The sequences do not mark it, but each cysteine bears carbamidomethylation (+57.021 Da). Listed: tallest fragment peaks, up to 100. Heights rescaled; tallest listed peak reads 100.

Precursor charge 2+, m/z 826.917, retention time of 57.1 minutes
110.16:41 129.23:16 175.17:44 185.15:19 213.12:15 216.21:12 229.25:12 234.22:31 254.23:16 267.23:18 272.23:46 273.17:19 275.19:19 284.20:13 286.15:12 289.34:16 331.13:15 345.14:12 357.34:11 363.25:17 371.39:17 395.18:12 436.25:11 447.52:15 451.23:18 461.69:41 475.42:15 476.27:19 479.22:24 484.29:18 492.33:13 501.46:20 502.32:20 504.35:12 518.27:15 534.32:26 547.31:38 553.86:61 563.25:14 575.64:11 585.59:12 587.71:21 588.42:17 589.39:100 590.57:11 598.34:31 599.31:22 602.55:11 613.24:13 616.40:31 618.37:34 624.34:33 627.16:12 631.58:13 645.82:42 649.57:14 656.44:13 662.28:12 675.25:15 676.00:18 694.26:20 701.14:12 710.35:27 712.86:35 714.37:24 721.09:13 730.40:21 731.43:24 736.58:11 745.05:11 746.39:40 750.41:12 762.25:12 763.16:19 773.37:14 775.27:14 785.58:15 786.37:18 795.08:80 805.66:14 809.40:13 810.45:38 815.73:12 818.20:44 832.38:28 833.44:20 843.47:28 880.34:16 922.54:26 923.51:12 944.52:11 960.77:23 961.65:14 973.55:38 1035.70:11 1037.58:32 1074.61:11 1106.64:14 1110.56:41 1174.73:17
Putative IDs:
  LVEHHNLPDLM[Oxidation]YR (very high, 99%)
Modified residues: oxidation on M11 | Chemical formula: C73H113N21O21S | Calculated monoisotopic mass: 1651.8141 Da | Matched intensity: 22% | Precursor neutral mass: 1651.819 Da
Matched peaks:
y(1)+ 175.17
y(4)+ 598.34
y(6)+ 810.45
y(8)+ 1037.58
y(9)+ 1174.73
y(10)++ 656.44
y(11)++ 721.09
b(2)+ 213.12
b(4)+ 479.22
b(5)+ 616.40
b(6)+ 730.40
b(7)+ 843.47
b(8)-H2O+ 922.54
a(2)+ 185.15
a(4)+ 451.23
a(5)+ 588.42
p-H2O++ 818.20
Imm-H 110.16

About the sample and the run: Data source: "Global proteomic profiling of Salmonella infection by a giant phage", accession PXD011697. Sample species: Salmonella phage SPN3US. Sample details: material: cells; medium: M9CA medium with glucose. The digest was prepared with trypsin. MS/MS acquired on Orbitrap Fusion Lumos. Fragments were measured at unit resolution, so match them within 0.5 m/z.